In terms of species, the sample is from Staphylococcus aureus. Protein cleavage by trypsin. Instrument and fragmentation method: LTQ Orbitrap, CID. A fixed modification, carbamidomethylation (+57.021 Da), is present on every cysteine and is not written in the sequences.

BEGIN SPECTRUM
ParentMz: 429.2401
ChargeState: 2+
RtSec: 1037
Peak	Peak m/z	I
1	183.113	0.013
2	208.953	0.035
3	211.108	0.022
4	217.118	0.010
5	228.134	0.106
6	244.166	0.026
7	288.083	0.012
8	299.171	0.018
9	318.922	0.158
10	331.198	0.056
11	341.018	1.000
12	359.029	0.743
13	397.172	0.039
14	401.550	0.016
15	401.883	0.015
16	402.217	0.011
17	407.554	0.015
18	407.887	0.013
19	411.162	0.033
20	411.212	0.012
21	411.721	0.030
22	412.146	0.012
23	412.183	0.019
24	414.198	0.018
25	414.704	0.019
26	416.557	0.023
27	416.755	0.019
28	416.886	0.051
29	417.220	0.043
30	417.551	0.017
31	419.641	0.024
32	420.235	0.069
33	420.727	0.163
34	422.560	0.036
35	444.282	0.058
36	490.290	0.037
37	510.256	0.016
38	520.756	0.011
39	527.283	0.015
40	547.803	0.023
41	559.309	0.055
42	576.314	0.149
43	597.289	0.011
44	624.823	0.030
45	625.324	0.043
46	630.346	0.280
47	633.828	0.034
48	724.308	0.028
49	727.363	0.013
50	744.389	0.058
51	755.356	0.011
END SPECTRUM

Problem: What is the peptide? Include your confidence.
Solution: {"LNADLSPK": 0.99}

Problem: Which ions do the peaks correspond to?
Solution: 211.108 = b2-NH3; 228.134 = b2; 244.166 = y2; 299.171 = b3; 331.198 = y3; 397.172 = b4-NH3; 414.198 = b4; 420.235 = prec-H2O(2+); 420.727 = prec-NH3(2+); 444.282 = y4; 510.256 = b5-NH3; 527.283 = b5; 559.309 = y5; 597.289 = b6-NH3; 630.346 = y6; 727.363 = y7-NH3; 744.389 = y7

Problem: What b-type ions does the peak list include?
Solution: b2, b3, b4 and b5.

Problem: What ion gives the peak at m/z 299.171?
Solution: m/z 299.171 is identified as b3, representing the first 3 residues (LNA), charge 1+.

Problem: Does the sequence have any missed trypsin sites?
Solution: Zero missed sites.